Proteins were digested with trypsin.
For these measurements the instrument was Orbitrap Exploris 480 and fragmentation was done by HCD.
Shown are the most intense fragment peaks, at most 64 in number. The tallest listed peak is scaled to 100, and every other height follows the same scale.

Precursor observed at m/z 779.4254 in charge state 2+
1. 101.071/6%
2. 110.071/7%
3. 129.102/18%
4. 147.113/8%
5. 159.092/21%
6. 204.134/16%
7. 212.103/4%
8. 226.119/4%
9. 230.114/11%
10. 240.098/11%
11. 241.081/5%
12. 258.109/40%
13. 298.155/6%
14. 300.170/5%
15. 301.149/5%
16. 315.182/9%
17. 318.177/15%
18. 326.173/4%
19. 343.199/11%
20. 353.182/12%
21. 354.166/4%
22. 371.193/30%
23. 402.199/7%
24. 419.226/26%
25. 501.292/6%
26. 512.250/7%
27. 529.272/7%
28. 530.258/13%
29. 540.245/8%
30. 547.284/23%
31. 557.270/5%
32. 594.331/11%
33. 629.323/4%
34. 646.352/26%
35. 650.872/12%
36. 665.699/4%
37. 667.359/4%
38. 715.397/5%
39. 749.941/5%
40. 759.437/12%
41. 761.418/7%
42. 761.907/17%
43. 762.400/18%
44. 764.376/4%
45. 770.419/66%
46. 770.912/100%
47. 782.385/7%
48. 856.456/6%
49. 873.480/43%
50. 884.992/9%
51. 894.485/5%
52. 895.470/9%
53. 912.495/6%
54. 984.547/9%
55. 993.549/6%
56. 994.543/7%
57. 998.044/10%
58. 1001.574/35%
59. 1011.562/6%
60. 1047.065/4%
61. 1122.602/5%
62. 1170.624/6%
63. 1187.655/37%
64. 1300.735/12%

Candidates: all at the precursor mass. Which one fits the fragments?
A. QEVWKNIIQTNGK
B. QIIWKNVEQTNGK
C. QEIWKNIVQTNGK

QEIWKNIVQTNGK (C). b and y ion matches: 10 for A, 7 for B and 20 for C.

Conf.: secure, 99%
Ions assigned:
| m/z | ion |
|---|---|
| 147.113 | y1 |
| 204.134 | y2 |
| 318.177 | y3 |
| 419.226 | y4 |
| 547.284 | y5 |
| 646.352 | y6 |
| 759.437 | y7 |
| 873.480 | y8 |
| 1001.574 | y9 |
| 501.292 | y9++ |
| 1187.655 | y10 |
| 594.331 | y10++ |
| 1300.735 | y11 |
| 650.872 | y11++ |
| 715.397 | y12++ |
| 258.109 | b2 |
| 371.193 | b3 |
| 557.270 | b4 |
| 912.495 | b7 |
| 1011.562 | b8 |
| 129.102 | y1-H2O |
| 301.149 | y3-NH3 |
| 402.199 | y4-NH3 |
| 529.272 | y5-H2O |
| 530.258 | y5-NH3 |
| 629.323 | y6-NH3 |
| 856.456 | y8-NH3 |
| 984.547 | y9-NH3 |
| 1170.624 | y10-NH3 |
| 240.098 | b2-H2O |
| 241.081 | b2-NH3 |
| 353.182 | b3-H2O |
| 354.166 | b3-NH3 |
| 540.245 | b4-NH3 |
| 667.359 | b5-H2O |
| 782.385 | b6-NH3 |
| 894.485 | b7-H2O |
| 895.470 | b7-NH3 |
| 993.549 | b8-H2O |
| 994.543 | b8-NH3 |
| 1122.602 | b9-NH3 |
| 101.071 | a1 |
| 230.114 | a2 |
| 343.199 | a3 |
| 770.419 | p-H2O++ |
| 770.912 | p-NH3++ |
| 300.170 | internal-IW |
| 315.182 | internal-WK |
| 159.092 | imm(W) |